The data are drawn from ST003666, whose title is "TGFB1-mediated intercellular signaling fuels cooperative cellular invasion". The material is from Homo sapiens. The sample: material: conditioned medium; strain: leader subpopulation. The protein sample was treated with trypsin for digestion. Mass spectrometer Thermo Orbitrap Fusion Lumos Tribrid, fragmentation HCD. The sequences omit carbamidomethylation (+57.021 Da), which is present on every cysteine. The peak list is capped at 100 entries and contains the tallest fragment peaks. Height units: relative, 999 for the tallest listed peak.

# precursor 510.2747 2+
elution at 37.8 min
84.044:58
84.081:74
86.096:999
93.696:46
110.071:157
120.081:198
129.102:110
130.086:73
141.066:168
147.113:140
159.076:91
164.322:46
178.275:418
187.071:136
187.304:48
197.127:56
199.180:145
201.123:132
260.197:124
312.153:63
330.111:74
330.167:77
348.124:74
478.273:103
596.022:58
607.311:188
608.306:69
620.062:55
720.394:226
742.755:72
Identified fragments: imm. E-H2O 84.044 | imm. K-NH3 84.081 | imm. L/I 86.096 | y1-H2O 129.102 | y1-NH3 130.086 | y1 147.113 | a2 159.076 | b2 187.071 | y2 260.197 | int. IES-H2O 312.153 | int. ESM-H2O 330.111 | int. IES 330.167 | int. ESM 348.124 | y4 478.273 | y5 607.311 | y6 720.394
Proposed peptide: ADLIESMLK
How sure: 99%
Elemental formula: C44H78N10O15S
Calculated mass: 1018.5369 Da
Error: -2.0 ppm
Matched intensity: 61%
Cleavages seen: 6 of 8
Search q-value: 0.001
Measured neutral mass: 1018.535 Da
Order taken from the database: A1-D2, S6-M7